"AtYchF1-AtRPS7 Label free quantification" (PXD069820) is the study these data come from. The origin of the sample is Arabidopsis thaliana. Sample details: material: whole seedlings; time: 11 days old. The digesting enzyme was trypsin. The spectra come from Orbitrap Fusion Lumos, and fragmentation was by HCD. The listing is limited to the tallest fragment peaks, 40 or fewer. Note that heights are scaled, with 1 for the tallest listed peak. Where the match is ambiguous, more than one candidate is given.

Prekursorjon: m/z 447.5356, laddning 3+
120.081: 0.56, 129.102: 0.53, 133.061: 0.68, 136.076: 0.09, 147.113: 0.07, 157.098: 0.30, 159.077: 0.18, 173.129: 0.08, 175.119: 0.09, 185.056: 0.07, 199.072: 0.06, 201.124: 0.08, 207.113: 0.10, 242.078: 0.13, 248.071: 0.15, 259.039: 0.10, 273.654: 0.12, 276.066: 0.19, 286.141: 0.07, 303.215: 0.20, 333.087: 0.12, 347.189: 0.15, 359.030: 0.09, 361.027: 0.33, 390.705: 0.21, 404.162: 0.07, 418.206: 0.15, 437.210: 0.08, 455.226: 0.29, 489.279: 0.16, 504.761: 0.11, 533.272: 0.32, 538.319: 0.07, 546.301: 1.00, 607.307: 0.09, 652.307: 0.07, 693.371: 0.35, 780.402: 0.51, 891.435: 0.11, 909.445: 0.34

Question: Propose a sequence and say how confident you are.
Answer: {"DC[Carbamidomethyl]GVESFGADRK": 0.99}

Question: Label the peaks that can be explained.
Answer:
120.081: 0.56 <F immonium>, 129.102: 0.53 <y1-H2O>, 133.061: 0.68 <?>, 136.076: 0.09 <?>, 147.113: 0.07 <y1>, 157.098: 0.30 <int GV>, 159.077: 0.18 <?>, 173.129: 0.08 <?>, 175.119: 0.09 <?>, 185.056: 0.07 <?>, 199.072: 0.06 <?>, 201.124: 0.08 <?>, 207.113: 0.10 <?>, 242.078: 0.13 <?>, 248.071: 0.15 <a2>, 259.039: 0.10 <?>, 273.654: 0.12 <y5++>, 276.066: 0.19 <b2>, 286.141: 0.07 <int GVE>, 303.215: 0.20 <y2>, 333.087: 0.12 <b3>, 347.189: 0.15 <y6++>, 359.030: 0.09 <?>, 361.027: 0.33 <?>, 390.705: 0.21 <y7++>, 404.162: 0.07 <?>, 418.206: 0.15 <?>, 437.210: 0.08 <?>, 455.226: 0.29 <y8++>, 489.279: 0.16 <y4>, 504.761: 0.11 <y9++>, 533.272: 0.32 <y10++>, 538.319: 0.07 <?>, 546.301: 1.00 <y5>, 607.307: 0.09 <?>, 652.307: 0.07 <?>, 693.371: 0.35 <y6>, 780.402: 0.51 <y7>, 891.435: 0.11 <y8-H2O>, 909.445: 0.34 <y8>

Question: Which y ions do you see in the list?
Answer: y1, y2, y4, y5, y6, y7, y8, y9 and y10.

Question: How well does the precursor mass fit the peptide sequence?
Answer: The deviation from the calculated m/z of 447.5348 is +1.7 ppm.